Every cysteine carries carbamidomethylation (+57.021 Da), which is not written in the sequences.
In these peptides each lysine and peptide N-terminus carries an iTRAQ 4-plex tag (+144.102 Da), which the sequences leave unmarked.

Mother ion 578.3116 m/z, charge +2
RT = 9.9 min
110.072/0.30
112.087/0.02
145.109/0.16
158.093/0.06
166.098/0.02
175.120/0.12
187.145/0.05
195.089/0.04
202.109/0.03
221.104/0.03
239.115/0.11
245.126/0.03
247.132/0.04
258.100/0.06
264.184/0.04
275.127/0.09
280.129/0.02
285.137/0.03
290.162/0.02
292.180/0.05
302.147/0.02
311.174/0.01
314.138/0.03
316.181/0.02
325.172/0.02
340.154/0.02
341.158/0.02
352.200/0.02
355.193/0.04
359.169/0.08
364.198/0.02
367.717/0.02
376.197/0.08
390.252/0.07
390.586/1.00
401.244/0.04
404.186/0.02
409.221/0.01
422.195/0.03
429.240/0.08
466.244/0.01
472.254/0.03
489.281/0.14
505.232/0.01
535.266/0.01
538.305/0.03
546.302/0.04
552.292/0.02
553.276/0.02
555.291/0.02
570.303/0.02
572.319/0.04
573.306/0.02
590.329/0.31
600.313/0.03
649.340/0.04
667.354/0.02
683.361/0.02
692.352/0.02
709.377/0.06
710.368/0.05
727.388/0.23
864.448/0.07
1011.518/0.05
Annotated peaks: 175.120 y1 +R | 376.197 y4 +GGS | 489.281 y5 +I | 590.329 y6 +T | 727.388 y7 +H | 364.198 y7++ | 864.448 y8 +H | 292.180 b1 +F | 429.240 b2 +H | 667.354 b4 +HT | 158.093 y1-NH3 | 245.126 y2-NH3 | 302.147 y3-NH3 | 359.169 y4-NH3 | 472.254 y5-NH3 | 572.319 y6-H2O | 573.306 y6-NH3 | 709.377 y7-H2O | 710.368 y7-NH3 | 355.193 y7-H2O++ | 649.340 b4-H2O | 325.172 b4-H2O++ | 264.184 a1 | 401.244 a2 | 538.305 a3 | 221.104 int. HT-H2O | 239.115 int. HT | 247.132 int. HH-CO | 275.127 int. HH | 352.200 int. HTI | 409.221 int. HTIG | 110.072 immonium H | 112.087 immonium R-NH3 | 145.109 whole tag
Putative peptide: FHHTIGGSR (high)
Modified residues: only the fixed ones | Calculated mass: 1154.6067 Da | Bond coverage: 6 of 8 | Taxon: Homo sapiens | Observed mass: 1154.609 Da | Residues the ladder does not order: G6-S8

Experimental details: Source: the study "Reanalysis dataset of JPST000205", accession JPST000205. Organism of origin: Homo sapiens. Sample details: strain: HCT116; material: cells; health: colorectal cancer; itraq mix: metastatic clone (116, 117) vs non-metastatic parent clone (114, 115). Digestion: trypsin. Acquisition was done on LTQ Orbitrap Velos.